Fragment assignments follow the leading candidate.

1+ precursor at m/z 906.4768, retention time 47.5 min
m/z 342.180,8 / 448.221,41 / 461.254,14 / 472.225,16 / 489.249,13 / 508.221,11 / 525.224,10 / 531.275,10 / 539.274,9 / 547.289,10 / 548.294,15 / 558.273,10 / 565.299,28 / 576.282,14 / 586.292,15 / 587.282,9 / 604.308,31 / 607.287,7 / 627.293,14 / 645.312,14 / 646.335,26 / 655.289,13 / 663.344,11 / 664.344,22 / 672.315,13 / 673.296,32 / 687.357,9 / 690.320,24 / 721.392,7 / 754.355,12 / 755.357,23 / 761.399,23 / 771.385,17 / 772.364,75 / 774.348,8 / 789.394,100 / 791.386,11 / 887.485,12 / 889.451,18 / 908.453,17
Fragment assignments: y(5) at 565.299, y(7) at 721.392, b(4) at 342.180, b(5) at 489.249, b(6) at 576.282, b(7) at 690.320, b(8) at 789.394, y(5)-H2O at 547.289, b(5)-NH3 at 472.225, b(6)-H2O at 558.273, b(7)-H2O at 672.315, b(7)-NH3 at 673.296, b(8)-H2O at 771.385, b(8)-NH3 at 772.364, a(5) at 461.254, a(6) at 548.294, a(8) at 761.399, p-NH3 at 889.451, int. VFSN at 448.221
Peptide: GQGVFSNVV
Posterior probability: 99%
Mods: none
Formula: C40H63N11O13
Matched intensity: 62%
Source protein: Serine/threonine-protein kinase PRP4 homolog (PRP4K, Q13523)
Residues: 694-702
Species: Homo sapiens

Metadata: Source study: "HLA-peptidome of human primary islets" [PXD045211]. The sample analysed here came from Homo sapiens. Conditions of this sample: material: pancreatic islets; clinical group: non-diabetic donor; treatment: none (untreated); extract: HLA class I-bound peptides (W6/32 immunoprecipitation). Data were acquired on peptides that had not been treated with a protease. MS/MS acquired on timsTOF SCP.